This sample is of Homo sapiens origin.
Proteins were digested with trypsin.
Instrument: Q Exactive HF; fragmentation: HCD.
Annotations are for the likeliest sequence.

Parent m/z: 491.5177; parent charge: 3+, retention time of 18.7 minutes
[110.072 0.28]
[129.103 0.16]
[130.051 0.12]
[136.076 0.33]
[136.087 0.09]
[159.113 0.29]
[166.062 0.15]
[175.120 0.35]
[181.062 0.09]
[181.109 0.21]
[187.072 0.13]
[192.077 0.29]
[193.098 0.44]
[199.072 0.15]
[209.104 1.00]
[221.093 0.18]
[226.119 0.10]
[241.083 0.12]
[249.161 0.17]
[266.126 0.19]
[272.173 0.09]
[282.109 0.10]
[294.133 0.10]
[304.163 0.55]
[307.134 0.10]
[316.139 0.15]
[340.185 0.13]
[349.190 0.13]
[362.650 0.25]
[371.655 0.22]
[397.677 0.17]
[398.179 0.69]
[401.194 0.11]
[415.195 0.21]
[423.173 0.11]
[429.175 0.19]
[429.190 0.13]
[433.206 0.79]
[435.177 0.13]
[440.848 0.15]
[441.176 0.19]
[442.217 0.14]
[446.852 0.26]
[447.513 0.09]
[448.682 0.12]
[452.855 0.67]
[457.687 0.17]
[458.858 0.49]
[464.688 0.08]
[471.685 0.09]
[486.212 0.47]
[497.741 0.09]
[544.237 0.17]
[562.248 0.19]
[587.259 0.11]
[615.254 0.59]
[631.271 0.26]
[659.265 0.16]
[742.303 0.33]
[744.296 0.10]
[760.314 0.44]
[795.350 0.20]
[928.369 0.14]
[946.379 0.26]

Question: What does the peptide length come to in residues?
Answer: Number of residues: 12.

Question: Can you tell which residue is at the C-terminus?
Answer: R = arginine.

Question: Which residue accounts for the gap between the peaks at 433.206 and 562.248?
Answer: A residue mass of 129.043, that of glutamate (E), matches the observed gap of 129.042.

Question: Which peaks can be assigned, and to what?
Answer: {"209.104": "b2", "433.206": "y3", "615.254": "b6", "304.163": "y2", "458.858": "precursor-H3PO4+++", "486.212": "b5", "760.314": "y6-H3PO4", "193.098": "int(GY-CO)", "175.120": "y1", "136.076": "immonium Y", "110.072": "immonium H", "946.379": "y8-H3PO4", "631.271": "y5-H3PO4", "415.195": "y3-H2O", "181.109": "a2", "266.126": "b3", "562.248": "y4", "221.093": "int(GY)", "544.237": "y4-H2O", "316.139": "y5-H3PO4++", "429.190": "b4", "187.072": "int(GE)", "401.194": "a4", "587.259": "a6", "744.296": "b7", "471.685": "b9-H3PO4++"}

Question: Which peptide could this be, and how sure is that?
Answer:
- AHGYGEES[Phospho]EEER	0.99